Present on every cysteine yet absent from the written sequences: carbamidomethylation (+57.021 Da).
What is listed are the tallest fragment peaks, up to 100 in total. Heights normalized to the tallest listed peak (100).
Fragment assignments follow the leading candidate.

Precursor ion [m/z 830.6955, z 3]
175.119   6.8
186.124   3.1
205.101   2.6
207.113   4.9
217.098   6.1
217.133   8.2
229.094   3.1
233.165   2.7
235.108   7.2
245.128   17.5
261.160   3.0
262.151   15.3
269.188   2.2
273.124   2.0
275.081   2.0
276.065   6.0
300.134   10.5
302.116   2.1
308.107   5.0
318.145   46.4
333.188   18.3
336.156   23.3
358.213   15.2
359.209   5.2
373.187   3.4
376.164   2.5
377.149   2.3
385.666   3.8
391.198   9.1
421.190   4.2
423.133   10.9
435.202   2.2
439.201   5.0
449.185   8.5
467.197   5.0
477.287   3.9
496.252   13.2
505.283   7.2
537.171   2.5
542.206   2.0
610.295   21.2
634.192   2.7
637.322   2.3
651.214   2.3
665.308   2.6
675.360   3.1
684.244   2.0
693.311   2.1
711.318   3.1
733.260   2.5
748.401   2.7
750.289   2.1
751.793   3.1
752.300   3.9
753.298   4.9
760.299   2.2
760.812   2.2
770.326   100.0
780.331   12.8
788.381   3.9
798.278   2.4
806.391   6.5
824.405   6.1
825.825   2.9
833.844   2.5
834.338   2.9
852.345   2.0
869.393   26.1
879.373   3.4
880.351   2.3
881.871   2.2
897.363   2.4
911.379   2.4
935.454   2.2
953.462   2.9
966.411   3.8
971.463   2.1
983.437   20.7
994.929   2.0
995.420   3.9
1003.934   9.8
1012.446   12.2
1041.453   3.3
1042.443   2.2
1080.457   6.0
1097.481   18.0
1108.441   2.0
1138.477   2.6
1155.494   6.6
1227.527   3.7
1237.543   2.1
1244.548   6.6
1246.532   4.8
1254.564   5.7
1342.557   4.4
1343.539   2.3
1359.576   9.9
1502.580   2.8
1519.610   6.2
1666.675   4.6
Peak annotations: 770.326 = y6, 318.145 = b3-H2O, 869.393 = y7, 336.156 = b3, 610.295 = y5, 983.437 = y8, 333.188 = y3, 1097.481 = y9, 245.128 = int PF, 262.151 = y2, 358.213 = int PFL, 496.252 = y4, 1012.446 = y16²⁺, 423.133 = int FCD, 1359.576 = y11, 1003.934 = y16-NH3²⁺, 449.185 = b4-H2O, 217.133 = int PF-CO, 235.108 = b2, 505.283 = int PFLF, 175.119 = y1, 1244.548 = y10, 806.391 = b7-H2O, 1519.610 = y12, 217.098 = b2-H2O, 824.405 = b7, 1080.457 = y9-NH3, 276.065 = int CD, 467.197 = b4, 308.107 = int FC, 439.201 = a4, 753.298 = y6-NH3, 207.113 = a2, 1246.532 = b10, 1666.675 = y13, 1342.557 = y11-NH3, 421.190 = int LFC, 752.300 = y12-NH3²⁺ isotope, 385.666 = y6²⁺, 966.411 = y8-NH3, 1227.527 = y10-NH3, 229.094 = int NN, 711.318 = b6, 751.793 = y12-NH3²⁺, 261.160 = int FL, 953.462 = b8-H2O, 1502.580 = y12-NH3, 233.165 = int FL-CO, 665.308 = int PFLFC, 376.164 = int FNN, 833.844 = y13²⁺, 377.149 = y6-NH3²⁺, 881.871 = y14-NH3²⁺, 435.202 = y7²⁺, 693.311 = b6-H2O, 971.463 = b8, 275.081 = int CN
Ranked matches:
  FSTMPFLFCDFNNVCNYASR 99%
Formula: C111H156N28O32S3
Calculated mass: 2489.0603 Da
Precursor error: +1.8 ppm
Share of listed intensity explained: 79%
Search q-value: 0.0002
Observed mass: 2489.065 Da

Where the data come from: Species listed for the study: Caenorhabditis briggsae and Pristionchus pacificus. Gravid adult lysate immunoprecipitation; short SDS-PAGE run, in-gel trypsin digestion, StageTip desalting; nano-LC C18 94 min gradient on Q Exactive Plus, top 10 data-dependent acquisition, label-free quantification with MaxQuant. Experimental condition: material: whole animals (gravid adults); genotype: wild type; treatment: IgG control (rabbit IgG); time: adult; extract: immunoprecipitation. Protein digestion was performed with trypsin. Setup: Q Exactive Plus, HCD.